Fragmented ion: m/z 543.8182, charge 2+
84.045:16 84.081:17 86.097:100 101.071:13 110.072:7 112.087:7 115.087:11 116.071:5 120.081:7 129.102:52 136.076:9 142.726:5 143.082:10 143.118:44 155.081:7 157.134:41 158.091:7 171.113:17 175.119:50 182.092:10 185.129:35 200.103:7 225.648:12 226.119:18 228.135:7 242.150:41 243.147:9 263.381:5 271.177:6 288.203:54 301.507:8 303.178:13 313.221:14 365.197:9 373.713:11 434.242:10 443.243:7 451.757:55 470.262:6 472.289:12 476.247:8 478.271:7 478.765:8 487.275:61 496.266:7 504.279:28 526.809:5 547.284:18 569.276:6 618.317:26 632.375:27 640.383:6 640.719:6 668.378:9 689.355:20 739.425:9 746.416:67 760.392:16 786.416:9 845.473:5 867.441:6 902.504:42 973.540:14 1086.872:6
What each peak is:
175.119  y1
288.203  y2
504.279  y4
632.375  y5
746.416  y6
373.713  y6 2+
902.504  y8
451.757  y8 2+
973.540  y9
487.275  y9 2+
185.129  b2
242.150  b3
158.091  y1-NH3
271.177  y2-NH3
365.197  y6-NH3 2+
443.243  y8-NH3 2+
478.271  y9-H2O 2+
478.765  y9-NH3 2+
157.134  a2
228.135  AGV internal
243.147  NK internal
84.045  imm E-H2O
84.081  imm K-NH3
86.097  imm L/I
112.087  imm R-NH3
Top hit: IAGVNKSEIR - secure, 99%
Formula: C46H83N15O15
Share of listed intensity explained: 61%
Cleavages seen: 8 of 9
Protein's organism: Streptomyces peucetius
Neutral mass: 1085.622 Da
Residues whose order the peaks leave open: S7-E8
Looks chimeric with: KRPGSAAAQAAAAATER [z=3] - y4 476.247, y5 547.284, y6 618.317, y7 689.355, b8 739.425, y8 760.392

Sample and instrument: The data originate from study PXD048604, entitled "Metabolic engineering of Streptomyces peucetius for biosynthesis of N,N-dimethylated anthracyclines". The analysed material came from Streptomyces peucetius subsp. caesius. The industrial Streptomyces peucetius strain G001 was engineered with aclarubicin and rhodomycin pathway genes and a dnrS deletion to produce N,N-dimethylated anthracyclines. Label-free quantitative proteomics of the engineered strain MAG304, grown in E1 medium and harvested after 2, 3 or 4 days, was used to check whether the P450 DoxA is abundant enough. The peptides result from digestion with trypsin. For these measurements the instrument was Q Exactive HF and fragmentation was done by HCD.